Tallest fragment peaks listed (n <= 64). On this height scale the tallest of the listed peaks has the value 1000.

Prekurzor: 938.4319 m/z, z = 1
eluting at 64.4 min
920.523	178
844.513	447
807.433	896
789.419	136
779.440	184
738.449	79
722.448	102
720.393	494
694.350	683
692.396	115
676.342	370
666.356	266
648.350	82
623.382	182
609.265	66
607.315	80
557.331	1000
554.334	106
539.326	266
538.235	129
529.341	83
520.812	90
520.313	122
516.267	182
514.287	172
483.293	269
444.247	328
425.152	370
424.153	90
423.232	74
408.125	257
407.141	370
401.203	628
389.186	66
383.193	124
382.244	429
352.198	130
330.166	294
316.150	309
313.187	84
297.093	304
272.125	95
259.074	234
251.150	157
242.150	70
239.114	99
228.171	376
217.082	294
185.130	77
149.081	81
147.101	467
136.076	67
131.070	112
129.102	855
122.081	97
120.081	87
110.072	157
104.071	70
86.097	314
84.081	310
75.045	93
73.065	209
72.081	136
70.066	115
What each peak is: {"y2": 297.093, "y3": 425.152, "y4": 538.235, "b2": 217.082, "b3": 330.166, "b4": 401.203, "b5": 514.287, "y3-H2O": 407.141, "b4-H2O": 383.193, "immonium L/I": 86.097}
Candidate: SEIAIQMM[+15.9949] [0.70]; else SEIAIQM[+15.9949]M [0.30]
From protein: Prosaposin (PSAP, P07602)
Position in protein: 249-256
Species: Homo sapiens
Precursor neutral mass: 937.425 Da
Another precursor seems to contribute: AEALATHIL/1 at m/z 938.53, with b3 272.125, y3 382.244, y4 483.293, b7 694.350, y7 738.449, b8 807.433

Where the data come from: The sample was taken from Homo sapiens. Experimental condition: strain: HMy2.C1R transfected with HLA-B*40:02; material: B lymphoblastoid cells; extract: HLA class I-bound peptides (W6/32 immunoaffinity, acid elution). Note that the peptides were measured with no protease digestion. Acquisition: HCD on Q Exactive.